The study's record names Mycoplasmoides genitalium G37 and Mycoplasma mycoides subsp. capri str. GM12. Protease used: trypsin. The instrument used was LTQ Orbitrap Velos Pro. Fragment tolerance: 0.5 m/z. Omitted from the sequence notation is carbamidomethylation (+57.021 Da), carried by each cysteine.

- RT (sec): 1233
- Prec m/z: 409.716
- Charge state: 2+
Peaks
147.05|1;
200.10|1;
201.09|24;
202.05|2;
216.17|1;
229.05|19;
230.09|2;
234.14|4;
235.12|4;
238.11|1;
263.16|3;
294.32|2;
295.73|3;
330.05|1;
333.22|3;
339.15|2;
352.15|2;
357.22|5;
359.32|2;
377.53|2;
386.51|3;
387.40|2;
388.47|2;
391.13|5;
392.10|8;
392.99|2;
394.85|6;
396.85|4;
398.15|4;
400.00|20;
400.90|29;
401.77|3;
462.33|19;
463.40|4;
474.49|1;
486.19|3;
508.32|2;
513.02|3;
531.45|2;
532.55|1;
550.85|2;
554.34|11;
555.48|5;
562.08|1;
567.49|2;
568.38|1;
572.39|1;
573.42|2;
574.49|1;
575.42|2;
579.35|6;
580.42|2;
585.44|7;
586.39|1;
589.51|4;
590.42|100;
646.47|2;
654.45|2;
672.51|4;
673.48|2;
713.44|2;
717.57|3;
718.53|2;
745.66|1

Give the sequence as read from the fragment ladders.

The neutral mass calculated from the precursor m/z 409.716 and charge 2+ is 817.417 Da.

The y ladder begins at 19.018 (water plus a proton) and is read from the C-terminus:
y2 234.14: +215.12 = a gap that could be K/Q + S, or N + T
y3 333.22: +99.08 = V
y4 462.33: +129.11 = E
y5 590.42: +128.09 = K/Q
Gap from the last y ion to MH+: 228.00 = a gap that could be D + L/I, or E + V, or M + P, or N + N

The b series is read from the N-terminus and starts from a proton (1.007):
b2 229.05: +228.04 = a gap that could be D + L/I, or E + V, or M + P, or N + N
b3 357.22: +128.17 = K/Q
b4 486.19: +128.97 = E
b5 585.44: +99.25 = V
b6 672.51: +87.07 = S
From: last b ion; to: whole peptide (MH+ - H2O); difference: 127.90 = K/Q

Putting the steps together: {228.04}(K/Q)EVS(K/Q). This is not a full sequence.

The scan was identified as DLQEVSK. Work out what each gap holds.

- DL: calculated 228.111, observed 228.04
The peptide's calculated mass is 817.418 Da.

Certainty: firm, 99%
Interpreted peaks:
234.14  y2
333.22  y3
462.33  y4
590.42  y5
295.73  y5++
229.05  b2
357.22  b3
486.19  b4
585.44  b5
672.51  b6
339.15  b3-H2O
201.09  a2
400.90  p-H2O++
463.40  y4 isotope
586.39  b5 isotope
673.48  b6 isotope